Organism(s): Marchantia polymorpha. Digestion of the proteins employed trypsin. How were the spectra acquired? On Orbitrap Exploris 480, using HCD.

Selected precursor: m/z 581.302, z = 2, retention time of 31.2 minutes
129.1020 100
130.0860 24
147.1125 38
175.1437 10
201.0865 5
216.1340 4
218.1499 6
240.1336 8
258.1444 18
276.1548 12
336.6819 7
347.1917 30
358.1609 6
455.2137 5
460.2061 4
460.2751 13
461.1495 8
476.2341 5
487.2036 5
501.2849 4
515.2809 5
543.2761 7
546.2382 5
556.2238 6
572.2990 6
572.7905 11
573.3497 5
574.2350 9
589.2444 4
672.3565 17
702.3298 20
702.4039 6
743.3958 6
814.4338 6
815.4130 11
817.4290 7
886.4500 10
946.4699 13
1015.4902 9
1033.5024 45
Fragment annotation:
mz,ion
147.1125,y1
276.1548,y2
347.1917,y3
460.2751,y4
702.4039,y6
817.4290,y7
946.4699,y8
1033.5024,y9
216.1340,b2
460.2061,b4
589.2444,b5
702.3298,b6
815.4130,b7
886.4500,b8
1015.4902,b9
129.1020,y1-H2O
130.0860,y1-NH3
258.1444,y2-H2O
572.2990,precursor-H2O^2
572.7905,precursor-NH3^2
201.0865,int(AE)
358.1609,int(DEL)
461.1495,int(SEDE)
487.2036,int(EDEL)
First choice: KSEDELIAEK
P(correct): 99%
Lower-ranked matches: n/a
PTMs: none | Calculated mass: 1160.5925 Da | Cleavages seen: 9 of 9 | Protein match: malate dehydrogenase (NADP(+)) (MARPO_0031s0108, A0A2R6X7Q8) | Residues: 643-652 | Neutral mass: 1160.589 Da | Stretches of unproven order: none
Probably co-isolated: KEDGIKEEAAPVEEAK [z=3] - y2 218.1499, y4 476.2341, b5 543.2761, y6 672.3565, y7 743.3958, y8 814.4338